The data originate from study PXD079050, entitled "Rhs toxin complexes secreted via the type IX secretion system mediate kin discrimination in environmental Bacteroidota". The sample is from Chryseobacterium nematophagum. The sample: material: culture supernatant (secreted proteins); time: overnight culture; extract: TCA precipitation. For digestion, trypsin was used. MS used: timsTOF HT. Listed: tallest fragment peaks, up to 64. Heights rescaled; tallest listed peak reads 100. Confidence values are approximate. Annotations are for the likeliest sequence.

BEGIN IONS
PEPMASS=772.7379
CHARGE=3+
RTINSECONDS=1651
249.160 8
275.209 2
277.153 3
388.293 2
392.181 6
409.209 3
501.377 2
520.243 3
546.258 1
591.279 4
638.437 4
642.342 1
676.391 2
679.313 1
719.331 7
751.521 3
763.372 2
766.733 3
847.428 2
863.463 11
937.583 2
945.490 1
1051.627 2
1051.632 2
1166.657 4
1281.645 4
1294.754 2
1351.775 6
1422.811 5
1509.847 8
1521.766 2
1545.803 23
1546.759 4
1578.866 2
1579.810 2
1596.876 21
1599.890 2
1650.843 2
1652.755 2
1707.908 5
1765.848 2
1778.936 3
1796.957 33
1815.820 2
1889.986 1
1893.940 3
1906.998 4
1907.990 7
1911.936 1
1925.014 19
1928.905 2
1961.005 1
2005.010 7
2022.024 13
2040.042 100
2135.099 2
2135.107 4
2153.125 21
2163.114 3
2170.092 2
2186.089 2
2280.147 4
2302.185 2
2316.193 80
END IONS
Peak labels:
y(2) +KK	275.209
y(3) +L	388.293
y(4) +L	501.377
y(5) +H	638.437
y(6) +I	751.521
y(8) +GE	937.583
y(9) +N	1051.627
y(10) +D	1166.657
y(11) +K	1294.754
y(12) +G	1351.775
y(12)++	676.391
y(13) +A	1422.811
y(14) +S	1509.847
y(15) +S	1596.876
y(16)++ +E	863.463
y(17) +A	1796.957
y(18) +Q	1925.014
y(18)+++	642.342
y(19) +D	2040.042
y(20) +L	2153.125
b(2) +YL	277.153
b(3) +D	392.181
b(4) +Q	520.243
b(5) +A	591.279
b(17)	1815.820
b(18) +L	1928.905
b(20) +LK	2170.092
y(15)-H2O	1578.866
y(16)-H2O	1707.908
y(17)-H2O	1778.936
y(18)-H2O	1906.998
y(18)-NH3	1907.990
y(19)-H2O	2022.024
y(20)-H2O	2135.107
a(2)	249.160
p-H2O+++	766.733
p	2316.193
Proposed peptide: YLDQAESSAGKDNGEIHLLKK 99%
Modified residues: none; Intensity explained: 82%; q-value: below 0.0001; Protein match: Tetratricopeptide repeat protein (D1632_02205, A0A3M7LGY9); Residues: 97-117; Precursor neutral mass: 2315.192 Da